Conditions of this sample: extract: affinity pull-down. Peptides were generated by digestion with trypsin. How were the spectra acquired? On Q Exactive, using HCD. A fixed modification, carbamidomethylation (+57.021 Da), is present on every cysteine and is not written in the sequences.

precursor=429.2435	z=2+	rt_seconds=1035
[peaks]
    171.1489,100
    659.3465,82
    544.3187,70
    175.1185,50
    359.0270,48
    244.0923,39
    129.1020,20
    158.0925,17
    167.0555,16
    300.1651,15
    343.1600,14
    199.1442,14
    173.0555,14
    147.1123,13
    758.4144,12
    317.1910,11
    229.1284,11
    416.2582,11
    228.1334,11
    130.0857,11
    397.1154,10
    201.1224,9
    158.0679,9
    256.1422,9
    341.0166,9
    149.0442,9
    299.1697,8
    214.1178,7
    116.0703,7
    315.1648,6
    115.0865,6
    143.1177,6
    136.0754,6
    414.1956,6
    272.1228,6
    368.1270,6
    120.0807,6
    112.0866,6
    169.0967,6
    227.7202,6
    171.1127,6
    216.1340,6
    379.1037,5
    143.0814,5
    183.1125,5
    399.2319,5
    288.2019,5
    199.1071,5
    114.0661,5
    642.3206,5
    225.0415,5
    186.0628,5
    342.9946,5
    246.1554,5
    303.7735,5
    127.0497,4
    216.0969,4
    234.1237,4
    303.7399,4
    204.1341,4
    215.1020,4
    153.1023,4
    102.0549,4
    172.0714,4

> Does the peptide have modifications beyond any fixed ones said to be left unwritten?
Nope.

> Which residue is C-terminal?
The residue is arginine (R).

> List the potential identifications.
VVDGAVAAR (very high)

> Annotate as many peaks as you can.
175.12 y1, 246.16 y2, 317.19 y3, 416.26 y4, 544.32 y6, 659.35 y7, 758.41 y8, 199.14 b2, 158.09 y1-NH3, 229.13 y2-NH3, 300.17 y3-NH3, 399.23 y4-NH3, 642.32 y7-NH3, 171.15 a2, 115.09 int AA-CO, 143.08 int AA, 143.12 int AV-CO, 171.11 int AV, 173.06 int DG, 215.10 int VD, 228.13 int GAV, 244.09 int DGA, 272.12 int VDG, 299.17 int GAVA, 343.16 int VDGA, 112.09 immonium R-NH3